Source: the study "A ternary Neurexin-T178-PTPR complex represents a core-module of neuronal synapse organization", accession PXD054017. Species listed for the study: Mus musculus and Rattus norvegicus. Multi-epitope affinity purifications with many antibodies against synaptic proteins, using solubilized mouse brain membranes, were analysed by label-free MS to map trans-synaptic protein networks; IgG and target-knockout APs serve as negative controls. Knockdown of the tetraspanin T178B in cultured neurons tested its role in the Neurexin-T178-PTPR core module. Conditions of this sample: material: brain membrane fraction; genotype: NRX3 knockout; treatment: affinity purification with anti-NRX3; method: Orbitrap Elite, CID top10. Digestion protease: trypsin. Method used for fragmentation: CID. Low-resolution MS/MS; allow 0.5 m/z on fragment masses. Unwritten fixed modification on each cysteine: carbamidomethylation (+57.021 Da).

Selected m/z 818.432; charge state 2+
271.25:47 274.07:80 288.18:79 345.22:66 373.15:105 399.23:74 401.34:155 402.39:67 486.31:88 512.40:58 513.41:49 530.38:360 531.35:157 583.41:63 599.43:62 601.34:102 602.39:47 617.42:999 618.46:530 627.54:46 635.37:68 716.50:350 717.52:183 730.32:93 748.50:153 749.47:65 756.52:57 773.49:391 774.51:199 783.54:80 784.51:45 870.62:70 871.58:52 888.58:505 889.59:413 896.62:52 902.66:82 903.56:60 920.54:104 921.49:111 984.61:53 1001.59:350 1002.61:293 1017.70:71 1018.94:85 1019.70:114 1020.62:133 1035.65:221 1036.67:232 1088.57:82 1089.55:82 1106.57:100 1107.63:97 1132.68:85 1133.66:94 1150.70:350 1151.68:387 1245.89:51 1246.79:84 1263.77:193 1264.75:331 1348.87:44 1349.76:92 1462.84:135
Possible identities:
  SDAVLDFATVSEILR [very high, 99%]
Mods: none; Elemental formula: C72H118N18O25; Bond coverage: 10 of 14; Observed mass: 1634.849 Da
Fragment assignments: 288.18 is y2, 401.34 is y3, 530.38 is y4, 617.42 is y5, 716.50 is y6, 888.58 is y8, 1035.65 is y9, 1150.70 is y10, 1263.77 is y11, 274.07 is b3, 373.15 is b4, 486.31 is b5, 601.34 is b6, 748.50 is b7, 920.54 is b9, 1019.70 is b10, 1106.57 is b11, 1348.87 is b13, 271.25 is y2-NH3, 512.40 is y4-H2O, 599.43 is y5-H2O, 870.62 is y8-H2O, 1017.70 is y9-H2O, 1132.68 is y10-H2O, 1133.66 is y10-NH3, 1245.89 is y11-H2O, 1246.79 is y11-NH3, 583.41 is b6-H2O, 730.32 is b7-H2O, 1001.59 is b10-H2O, 1088.57 is b11-H2O, 345.22 is a4, 531.35 is y4 isotope, 602.39 is b6 isotope, 618.46 is y5 isotope, 717.52 is y6 isotope, 749.47 is b7 isotope